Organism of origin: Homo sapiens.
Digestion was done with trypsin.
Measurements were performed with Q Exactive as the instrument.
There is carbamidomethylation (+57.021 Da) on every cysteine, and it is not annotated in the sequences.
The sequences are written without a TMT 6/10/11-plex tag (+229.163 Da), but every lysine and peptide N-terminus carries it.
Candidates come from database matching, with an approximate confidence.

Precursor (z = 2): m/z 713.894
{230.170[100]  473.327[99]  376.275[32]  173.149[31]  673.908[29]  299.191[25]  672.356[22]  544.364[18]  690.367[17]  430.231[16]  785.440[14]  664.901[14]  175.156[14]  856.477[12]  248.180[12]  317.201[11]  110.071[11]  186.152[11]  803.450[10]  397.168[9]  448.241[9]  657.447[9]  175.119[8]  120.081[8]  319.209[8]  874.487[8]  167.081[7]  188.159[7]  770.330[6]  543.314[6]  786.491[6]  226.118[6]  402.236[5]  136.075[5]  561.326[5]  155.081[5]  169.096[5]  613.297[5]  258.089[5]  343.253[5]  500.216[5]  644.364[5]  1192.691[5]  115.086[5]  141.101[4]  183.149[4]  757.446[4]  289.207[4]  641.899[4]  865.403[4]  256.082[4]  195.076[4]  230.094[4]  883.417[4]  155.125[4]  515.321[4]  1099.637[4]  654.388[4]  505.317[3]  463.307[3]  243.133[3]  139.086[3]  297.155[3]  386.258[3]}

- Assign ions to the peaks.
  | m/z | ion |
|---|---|
| 230.170 | tag ion |
| 473.327 | y2 |
| 376.275 | y1 |
| 672.356 | b4-H3PO4 |
| 544.364 | y3 |
| 430.231 | b2-H3PO4 |
| 785.440 | b5-H3PO4 |
| 664.901 | precursor-H3PO4++ |
| 856.477 | b6-H3PO4 |
| 397.168 | b1 |
| 657.447 | y4 |
| 770.330 | b4 |
| 543.314 | b3-H3PO4 |
| 786.491 | y5 |
| 613.297 | a3 |
| 500.216 | a2 |
| 865.403 | b5-H2O |
| 883.417 | b5 |

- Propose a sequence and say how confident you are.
  * S[Phospho]MLELAPK	99%

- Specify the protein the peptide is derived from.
  Cingulin (CGN, Q9P2M7), residues 155 to 162.

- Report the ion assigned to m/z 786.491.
  The signal at m/z 786.491 is annotated y5: the last 5 residues (ELAPK), charge 1+.

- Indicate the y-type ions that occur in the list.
  y1, y2, y3, y4 and y5.

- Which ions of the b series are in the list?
  b1, b4 and b5.